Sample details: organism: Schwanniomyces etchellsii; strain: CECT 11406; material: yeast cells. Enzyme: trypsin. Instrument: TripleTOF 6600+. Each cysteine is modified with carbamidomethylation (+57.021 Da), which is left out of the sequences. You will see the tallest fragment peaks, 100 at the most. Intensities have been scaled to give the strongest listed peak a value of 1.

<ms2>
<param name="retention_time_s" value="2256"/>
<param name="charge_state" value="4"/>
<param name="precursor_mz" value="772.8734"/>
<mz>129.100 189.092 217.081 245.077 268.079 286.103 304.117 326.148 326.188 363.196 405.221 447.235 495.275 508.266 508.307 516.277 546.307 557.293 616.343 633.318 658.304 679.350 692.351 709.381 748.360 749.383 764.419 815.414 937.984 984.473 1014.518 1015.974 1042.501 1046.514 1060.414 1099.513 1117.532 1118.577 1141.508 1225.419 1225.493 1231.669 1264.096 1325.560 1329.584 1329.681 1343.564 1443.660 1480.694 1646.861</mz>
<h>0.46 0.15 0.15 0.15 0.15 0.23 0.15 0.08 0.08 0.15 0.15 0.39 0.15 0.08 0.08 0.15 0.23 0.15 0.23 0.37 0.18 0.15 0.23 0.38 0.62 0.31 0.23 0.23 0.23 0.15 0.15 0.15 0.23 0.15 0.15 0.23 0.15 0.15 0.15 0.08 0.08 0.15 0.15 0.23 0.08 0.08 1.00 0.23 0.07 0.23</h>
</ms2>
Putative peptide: DTSFKIYEDDEVTQWLEKLDSVSNAR
Probability: 99%
Mods: none
Formula: C135H206N34O49
Theoretical neutral mass: 3087.4673 Da
Share of listed intensity explained: 56%
Backbone bonds with an ion: 16 of 25
Neutral mass: 3087.464 Da
Residues the ladder does not order: D1-T2, F4-I6, T13-Q14, K18-L19, D20-S21, S23-R26
Fragment annotation: a2 (189.09); b2 (217.08); internal-ED (245.08); b3-18 (286.10); b3 (304.12); y4 (447.24); y9(2+) (495.28); y5 (546.31); y11(2+) (616.34); b6 (692.35); y12(2+) (709.38); y7 (748.36); y14-17(2+) (815.41); y16(2+) (937.98); b8 (984.47); b9 (1099.51); y19(2+) (1117.53); y10 (1118.58); y11 (1231.67); b11-18 (1325.56); b11 (1343.56); y14 (1646.86)